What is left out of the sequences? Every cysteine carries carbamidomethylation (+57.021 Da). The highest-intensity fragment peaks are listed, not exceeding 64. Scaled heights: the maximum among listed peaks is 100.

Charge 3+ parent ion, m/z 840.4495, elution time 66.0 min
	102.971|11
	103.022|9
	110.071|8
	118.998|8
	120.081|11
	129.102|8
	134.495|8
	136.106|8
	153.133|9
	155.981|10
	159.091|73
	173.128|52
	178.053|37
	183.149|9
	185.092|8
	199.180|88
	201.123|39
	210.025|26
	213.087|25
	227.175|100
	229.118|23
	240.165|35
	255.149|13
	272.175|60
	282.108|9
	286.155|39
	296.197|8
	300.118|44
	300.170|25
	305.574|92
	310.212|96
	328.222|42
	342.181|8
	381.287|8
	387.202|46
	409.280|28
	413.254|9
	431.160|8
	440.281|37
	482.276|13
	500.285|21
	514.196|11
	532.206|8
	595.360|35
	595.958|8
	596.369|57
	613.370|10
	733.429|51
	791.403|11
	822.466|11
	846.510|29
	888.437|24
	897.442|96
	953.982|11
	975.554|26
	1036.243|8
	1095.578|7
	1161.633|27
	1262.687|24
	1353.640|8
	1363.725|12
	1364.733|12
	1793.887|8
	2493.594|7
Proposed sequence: LLTVWLPDSMTTWEIHGVSLSK[Label:13C(6)], almost certain, 99%
Chemical formula: C110[13C]6H181N27O33S | Mass error: +1.2 ppm | Explained intensity: 78% | Cleavages seen: 15 of 21 | Protein: Complement C4-B (C4b, P01029) | Residues: 792-813 | Species: Mus musculus
Fragment assignments:
b2	227.175
b3-H2O	310.212
y16++	897.442
a2	199.180
Imm-W	159.091
internal WL-CO	272.175
y6	596.369
internal TV-CO	173.128
y7	733.429
internal TVW	387.202
internal PDS	300.118
b3	328.222
internal TV	201.123
internal VW	286.155
y4	440.281
b5-H2O	595.360
y2	240.165
y8	846.510
b4-H2O	409.280
y10	1161.633
y9	975.554
internal WL	300.170
internal PD	213.087
y16-H2O++	888.437
y11	1262.687
internal LTVW	500.285
y12 M+1	1364.733
y12	1363.725
y14++	791.403
y17++	953.982
b5	613.370
y1	153.133
internal PDS-H2O	282.108
internal PDSMT	532.206
Imm-H	110.071
internal PDSM	431.160
y16	1793.887
y1-NH3	136.106
internal PD-CO	185.092

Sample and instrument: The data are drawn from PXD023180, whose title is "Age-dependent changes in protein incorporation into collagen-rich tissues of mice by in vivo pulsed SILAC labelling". Material from Mus musculus was analysed. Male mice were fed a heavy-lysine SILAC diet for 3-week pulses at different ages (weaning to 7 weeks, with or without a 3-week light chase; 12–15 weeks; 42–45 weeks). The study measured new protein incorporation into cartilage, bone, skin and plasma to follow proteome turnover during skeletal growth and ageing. Conditions of this sample: treatment: pulsed SILAC heavy lysine diet. enzyme=trypsin. Fragmentation was done with HCD.